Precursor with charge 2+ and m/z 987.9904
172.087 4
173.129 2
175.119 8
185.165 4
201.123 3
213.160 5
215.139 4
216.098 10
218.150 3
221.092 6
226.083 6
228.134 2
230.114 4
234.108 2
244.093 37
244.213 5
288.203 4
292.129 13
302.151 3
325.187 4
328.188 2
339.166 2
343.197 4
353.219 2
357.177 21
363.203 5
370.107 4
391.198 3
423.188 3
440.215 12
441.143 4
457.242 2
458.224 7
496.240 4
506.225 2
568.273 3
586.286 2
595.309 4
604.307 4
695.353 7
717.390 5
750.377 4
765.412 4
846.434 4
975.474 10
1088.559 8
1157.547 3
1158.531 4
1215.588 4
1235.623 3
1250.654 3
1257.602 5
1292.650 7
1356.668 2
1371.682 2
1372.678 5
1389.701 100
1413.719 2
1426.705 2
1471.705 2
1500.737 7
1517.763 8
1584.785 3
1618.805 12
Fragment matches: 175.119 is y1 +R, 604.307 is y5, 717.390 is y6 +I, 846.434 is y7 +E, 975.474 is y8 +E, 1088.559 is y9 +I, 1235.623 is y10 +F, 1292.650 is y11 +G, 1389.701 is y12 +P, 695.353 is y12^2, 1517.763 is y13 +Q, 1618.805 is y14 +T, 244.093 is b2 +NE, 357.177 is b3 +L, 458.224 is b4 +T, 586.286 is b5 +Q, 1371.682 is b12, 1372.678 is y12-17, 1500.737 is y13-17, 750.377 is y13-18^2, 226.083 is b2-18, 339.166 is b3-18, 440.215 is b4-18, 568.273 is b5-18, 216.098 is a2, 173.129 is internal-SI-28, 201.123 is internal-SI, 215.139 is internal-LT, 228.134 is internal-IN, 230.114 is internal-TQ, 302.151 is internal-PGF, 325.187 is internal-LTQ-18, 343.197 is internal-LTQ
First choice: NELTQPGFIEEINSIDR (very high)
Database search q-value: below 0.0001
Protein match: Serine/threonine-protein phosphatase (EHI_004570, C4LYR7)
Protein's organism: Entamoeba histolytica
Order not shown by the fragments: N1-E2, N13-D16

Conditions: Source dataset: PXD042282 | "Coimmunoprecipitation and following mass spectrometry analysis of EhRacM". The sample was taken from Entamoeba histolytica HM-1:IMSS. Sample conditions: strain: HM-1:IMSS; material: trophozoites; genotype: HA-EhRacM overexpression; treatment: DSP crosslinking; medium: BIS medium; extract: anti-HA co-immunoprecipitation eluate. Cleavage enzyme: trypsin. The experiment used Orbitrap Fusion Lumos as its mass spectrometer.